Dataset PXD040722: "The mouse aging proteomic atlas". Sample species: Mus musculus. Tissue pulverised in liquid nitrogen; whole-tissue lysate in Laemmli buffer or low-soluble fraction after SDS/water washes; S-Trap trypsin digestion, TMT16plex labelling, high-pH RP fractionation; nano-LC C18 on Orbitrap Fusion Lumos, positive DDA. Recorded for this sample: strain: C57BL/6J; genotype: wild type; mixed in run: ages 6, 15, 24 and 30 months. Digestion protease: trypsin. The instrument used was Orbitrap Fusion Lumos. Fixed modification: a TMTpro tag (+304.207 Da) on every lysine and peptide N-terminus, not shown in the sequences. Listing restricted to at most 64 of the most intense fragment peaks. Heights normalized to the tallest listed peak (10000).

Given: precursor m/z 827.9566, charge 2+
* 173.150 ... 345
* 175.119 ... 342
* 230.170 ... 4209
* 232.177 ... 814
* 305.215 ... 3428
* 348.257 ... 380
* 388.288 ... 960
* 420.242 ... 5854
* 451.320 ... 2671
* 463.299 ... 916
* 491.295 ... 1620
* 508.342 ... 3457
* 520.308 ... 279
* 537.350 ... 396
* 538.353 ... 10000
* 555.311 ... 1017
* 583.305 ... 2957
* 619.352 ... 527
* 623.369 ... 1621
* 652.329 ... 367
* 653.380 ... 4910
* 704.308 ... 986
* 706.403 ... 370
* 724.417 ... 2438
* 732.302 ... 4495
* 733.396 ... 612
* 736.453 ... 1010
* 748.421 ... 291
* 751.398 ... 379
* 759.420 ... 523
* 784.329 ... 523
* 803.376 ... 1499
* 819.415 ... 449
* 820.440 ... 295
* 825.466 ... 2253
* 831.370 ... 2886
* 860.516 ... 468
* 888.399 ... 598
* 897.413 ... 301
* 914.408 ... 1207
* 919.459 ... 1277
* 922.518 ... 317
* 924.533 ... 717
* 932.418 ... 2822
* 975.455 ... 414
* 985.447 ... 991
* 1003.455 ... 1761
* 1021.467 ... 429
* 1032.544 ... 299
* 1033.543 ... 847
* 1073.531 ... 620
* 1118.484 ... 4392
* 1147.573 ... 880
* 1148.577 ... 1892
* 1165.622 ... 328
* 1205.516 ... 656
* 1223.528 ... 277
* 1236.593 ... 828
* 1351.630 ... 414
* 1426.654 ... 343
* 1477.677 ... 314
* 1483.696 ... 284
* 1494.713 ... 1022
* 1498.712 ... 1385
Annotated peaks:
451.320: y1 +K
508.342: y2 +G
623.369: y3 +N[+0.9840]
736.453: y4 +L
922.518: y6 +AD
491.295: b1 +W
619.352: b2 +Q
733.396: b3 +N
919.459: b5 +AD
1032.544: b6 +L
1147.573: b7 +N[+0.9840]
463.299: a1
305.215: intact tag
Possible identities:
1. WQNADLN[+0.9840]GK (prob. 99%)
Mods: deamidation on N7
Elemental formula: C61[13C]14H117N15[15N]4O22
Monoisotopic mass: 1653.8972 Da
Error: +0.9 ppm
Explained intensity: 20%
Bonds covered: 7 of 8
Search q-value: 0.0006
Measured neutral mass: 1653.899 Da